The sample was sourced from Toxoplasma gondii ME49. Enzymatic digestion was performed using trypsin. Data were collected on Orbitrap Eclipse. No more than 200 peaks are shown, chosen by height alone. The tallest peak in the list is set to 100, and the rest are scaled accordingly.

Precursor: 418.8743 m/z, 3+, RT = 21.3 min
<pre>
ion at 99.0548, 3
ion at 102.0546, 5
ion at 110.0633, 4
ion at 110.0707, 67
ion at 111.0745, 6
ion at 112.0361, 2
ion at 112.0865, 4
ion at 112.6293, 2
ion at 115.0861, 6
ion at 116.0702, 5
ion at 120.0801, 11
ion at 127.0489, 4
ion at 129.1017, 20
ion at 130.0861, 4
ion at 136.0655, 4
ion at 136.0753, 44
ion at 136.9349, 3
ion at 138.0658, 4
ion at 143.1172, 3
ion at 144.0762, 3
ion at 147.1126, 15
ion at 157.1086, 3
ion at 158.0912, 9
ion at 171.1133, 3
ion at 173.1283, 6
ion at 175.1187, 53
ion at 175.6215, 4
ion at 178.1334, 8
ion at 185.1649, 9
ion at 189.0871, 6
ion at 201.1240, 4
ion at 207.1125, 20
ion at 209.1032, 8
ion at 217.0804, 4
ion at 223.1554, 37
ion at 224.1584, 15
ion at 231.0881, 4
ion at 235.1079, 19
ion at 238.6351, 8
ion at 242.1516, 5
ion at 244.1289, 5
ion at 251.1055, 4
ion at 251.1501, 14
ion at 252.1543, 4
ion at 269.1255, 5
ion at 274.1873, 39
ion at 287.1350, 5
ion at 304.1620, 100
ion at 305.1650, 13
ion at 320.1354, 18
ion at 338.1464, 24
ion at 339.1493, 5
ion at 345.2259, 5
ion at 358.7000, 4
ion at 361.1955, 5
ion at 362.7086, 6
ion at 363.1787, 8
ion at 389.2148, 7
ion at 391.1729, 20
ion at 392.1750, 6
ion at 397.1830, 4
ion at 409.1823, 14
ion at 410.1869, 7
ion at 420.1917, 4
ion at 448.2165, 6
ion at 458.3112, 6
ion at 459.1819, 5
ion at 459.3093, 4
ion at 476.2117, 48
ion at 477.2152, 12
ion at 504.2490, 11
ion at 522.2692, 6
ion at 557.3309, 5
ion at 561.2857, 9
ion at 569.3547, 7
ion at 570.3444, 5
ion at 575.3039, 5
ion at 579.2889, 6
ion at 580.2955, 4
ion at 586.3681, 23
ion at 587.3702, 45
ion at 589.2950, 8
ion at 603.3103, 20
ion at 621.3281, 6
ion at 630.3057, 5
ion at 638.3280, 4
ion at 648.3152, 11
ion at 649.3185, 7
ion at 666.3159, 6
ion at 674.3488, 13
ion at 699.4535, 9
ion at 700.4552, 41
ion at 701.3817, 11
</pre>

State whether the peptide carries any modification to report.
No.

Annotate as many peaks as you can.
* 175.1187 = y1+
* 304.1620 = y2+
* 476.2117 = y4+
* 589.2950 = y5+
* 338.1464 = b3+
* 409.1823 = b4+
* 522.2692 = b5+
* 579.2889 = b6+
* 666.3159 = b7+
* 157.1086 = y1-H2O+
* 158.0912 = y1-NH3+
* 287.1350 = y2-NH3+
* 459.1819 = y4-NH3+
* 320.1354 = b3-H2O+
* 391.1729 = b4-H2O+
* 561.2857 = b6-H2O+
* 648.3152 = b7-H2O+
* 102.0546 = a1+
* 638.3280 = a7+
* 143.1172 = int(LG-CO)
* 171.1133 = int(LG)
* 173.1283 = int(SL-CO)
* 201.1240 = int(SL)
* 209.1032 = int(AH)
* 242.1516 = int(ALG)
* 110.0707 = imm. H
* 112.0865 = imm. R-NH3
* 111.0745 = imm. H isotope
* 305.1650 = y2+ isotope
* 339.1493 = b3+ isotope
* 392.1750 = b4-H2O+ isotope
* 410.1869 = b4+ isotope
* 477.2152 = y4+ isotope
* 580.2955 = b6+ isotope
* 649.3185 = b7-H2O+ isotope

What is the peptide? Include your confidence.
EAHALGSLGDER, confident, 99%
Probably co-isolated: HIQLAVR [z=2] - b2+ 251.1501, y2+ 274.1873, y3+ 345.2259, y4+ 458.3112, y5+ 586.3681, y6+ 699.4535